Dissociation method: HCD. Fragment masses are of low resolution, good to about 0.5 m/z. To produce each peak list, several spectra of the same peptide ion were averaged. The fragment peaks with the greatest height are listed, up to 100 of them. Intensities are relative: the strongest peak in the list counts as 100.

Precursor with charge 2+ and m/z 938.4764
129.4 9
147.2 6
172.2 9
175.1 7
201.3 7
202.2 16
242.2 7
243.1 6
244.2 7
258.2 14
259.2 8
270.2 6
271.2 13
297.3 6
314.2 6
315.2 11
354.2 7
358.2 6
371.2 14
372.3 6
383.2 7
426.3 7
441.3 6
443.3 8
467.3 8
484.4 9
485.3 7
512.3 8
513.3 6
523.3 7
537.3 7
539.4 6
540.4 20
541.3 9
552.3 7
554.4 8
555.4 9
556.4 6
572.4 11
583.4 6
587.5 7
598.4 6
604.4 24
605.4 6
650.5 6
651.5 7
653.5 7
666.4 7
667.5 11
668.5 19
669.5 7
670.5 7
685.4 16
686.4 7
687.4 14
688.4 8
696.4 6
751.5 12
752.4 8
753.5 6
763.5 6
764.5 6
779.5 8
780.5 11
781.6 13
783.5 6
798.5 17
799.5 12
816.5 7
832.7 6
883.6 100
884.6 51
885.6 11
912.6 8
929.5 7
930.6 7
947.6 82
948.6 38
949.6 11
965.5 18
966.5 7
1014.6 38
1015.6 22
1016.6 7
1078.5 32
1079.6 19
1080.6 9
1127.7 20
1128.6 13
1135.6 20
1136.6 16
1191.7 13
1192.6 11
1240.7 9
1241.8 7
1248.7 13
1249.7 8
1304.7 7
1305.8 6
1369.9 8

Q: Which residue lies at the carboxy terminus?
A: It is arginine (R).

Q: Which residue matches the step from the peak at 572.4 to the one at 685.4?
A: The residue mass of leucine or isoleucine (L/I) is 113.1, which matches the gap of 113.0.

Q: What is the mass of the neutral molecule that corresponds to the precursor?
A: 1874.938 Da [(m/z − 1.00728) × 2].

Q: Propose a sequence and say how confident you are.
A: {"SNIQELLMPVFPGQM[Oxidation]R": "99%"}

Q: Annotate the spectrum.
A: 175.1: y1+, 202.2: b2+, 297.3: b3-H2O+, 315.2: b3+, 426.3: b4-NH3+, 443.3: b4+, 554.4: b5-H2O+, 555.4: b5-NH3+, 572.4: b5+, 604.4: y5+, 605.4: y5+ isotope, 667.5: b6-H2O+, 668.5: b6-NH3+, 669.5: b6-NH3+ isotope, 685.4: b6+, 686.4: b6+ isotope, 751.5: y6+, 752.4: y6+ isotope, 780.5: b7-H2O+, 781.6: b7-NH3+ or y13++, 798.5: b7+, 799.5: b7+ isotope, 947.6: y8+, 948.6: y8+ isotope, 1078.5: y9+, 1079.6: y9+ isotope, 1191.7: y10+, 1192.6: y10+ isotope, 1304.7: y11+, 1305.8: y11+ isotope, 1369.9: b12+

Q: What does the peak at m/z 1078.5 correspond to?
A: m/z: 1078.5 | Ion: y9+ | Description: the last 9 residues (MPVFPGQMR), charge 1+

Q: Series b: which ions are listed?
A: b2, b3, b4, b5, b6, b7 and b12.

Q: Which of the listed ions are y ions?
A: y1, y5, y6, y8, y9, y10 and y11.